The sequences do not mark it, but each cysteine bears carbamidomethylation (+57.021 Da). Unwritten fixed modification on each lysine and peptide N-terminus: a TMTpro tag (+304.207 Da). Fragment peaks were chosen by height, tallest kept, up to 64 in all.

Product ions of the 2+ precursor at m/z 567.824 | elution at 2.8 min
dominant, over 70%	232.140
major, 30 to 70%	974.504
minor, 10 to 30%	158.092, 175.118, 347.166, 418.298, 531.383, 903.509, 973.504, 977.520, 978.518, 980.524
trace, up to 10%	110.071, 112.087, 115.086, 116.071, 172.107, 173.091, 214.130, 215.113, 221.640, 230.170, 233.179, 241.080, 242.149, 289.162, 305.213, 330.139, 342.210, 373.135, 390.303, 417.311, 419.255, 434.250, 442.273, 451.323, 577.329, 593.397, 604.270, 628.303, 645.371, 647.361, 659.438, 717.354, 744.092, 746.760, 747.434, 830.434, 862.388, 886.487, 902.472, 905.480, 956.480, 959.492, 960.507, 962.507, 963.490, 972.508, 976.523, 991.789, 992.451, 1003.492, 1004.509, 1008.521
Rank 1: ILQEDGR
Conf.: very strong, 99%
Alternatives: none
Molecular formula: C42[13C]7H84N12[15N]2O16 | Bonds covered: 6 of 6 | Observed mass: 1133.633 Da | Cleavage: one end was not made by the enzyme | Stretches of unproven order: none
Ion assignments:
mz,ion
232.140,y2
418.298,b1
903.509,b5
347.166,y3
158.092,y1-NH3
175.118,y1
531.383,b2
659.438,b3
305.213,intact tag
215.113,y2-NH3
390.303,a1
717.354,y6
604.270,y5
242.149,internal-LQ
330.139,y3-NH3
112.087,Imm-R-NH3
373.135,internal-QED
886.487,b5-NH3
214.130,y2-H2O

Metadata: The sample under study is from Homo sapiens. Recorded for this sample: run type: fraction series; material: spinal cord tissue; extract: high-pH reversed-phase peptide fraction; fraction: 60. Digested with trypsin. The spectra come from Orbitrap Astral, and fragmentation was by HCD.